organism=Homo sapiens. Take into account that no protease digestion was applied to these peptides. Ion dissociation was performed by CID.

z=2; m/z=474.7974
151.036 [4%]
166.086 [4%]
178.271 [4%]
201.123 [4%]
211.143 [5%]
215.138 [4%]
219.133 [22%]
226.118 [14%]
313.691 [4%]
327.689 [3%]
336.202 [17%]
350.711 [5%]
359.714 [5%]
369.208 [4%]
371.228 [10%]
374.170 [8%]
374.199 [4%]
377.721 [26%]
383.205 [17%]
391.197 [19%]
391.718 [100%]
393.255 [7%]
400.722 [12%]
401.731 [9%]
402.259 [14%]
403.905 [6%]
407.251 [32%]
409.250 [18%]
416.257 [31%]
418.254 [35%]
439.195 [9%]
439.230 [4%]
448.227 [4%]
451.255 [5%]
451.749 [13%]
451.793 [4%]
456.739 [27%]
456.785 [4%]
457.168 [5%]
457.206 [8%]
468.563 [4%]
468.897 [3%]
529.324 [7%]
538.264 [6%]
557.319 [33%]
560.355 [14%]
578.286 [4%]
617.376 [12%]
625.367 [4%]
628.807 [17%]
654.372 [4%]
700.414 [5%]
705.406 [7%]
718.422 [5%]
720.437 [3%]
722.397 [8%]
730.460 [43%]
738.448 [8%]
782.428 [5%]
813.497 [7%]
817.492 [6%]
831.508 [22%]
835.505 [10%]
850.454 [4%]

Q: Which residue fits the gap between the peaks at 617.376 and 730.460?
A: The distance between the peaks is 113.084, which fits the residue mass of leucine or isoleucine (L/I), 113.084.

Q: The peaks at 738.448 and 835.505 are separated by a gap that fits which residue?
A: It works out to 97.057, which fits proline (P) (residue mass 97.053).

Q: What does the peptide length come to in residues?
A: It has 9 residues.

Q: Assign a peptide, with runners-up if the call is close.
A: LPLHVGLTV 90% or LPVHIGTLV 10%
The fragments do not clearly separate these candidates.

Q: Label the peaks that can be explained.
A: 219.133: y2, 625.367: y6, 738.448: y7, 835.505: y8, 418.254: y8 2+, 211.143: b2, 560.355: b5, 617.376: b6, 730.460: b7, 831.508: b8, 416.257: b8 2+, 201.123: y2-H2O, 371.228: y4-H2O, 720.437: y7-H2O, 817.492: y8-H2O, 409.250: y8-H2O 2+, 813.497: b8-H2O, 407.251: b8-H2O 2+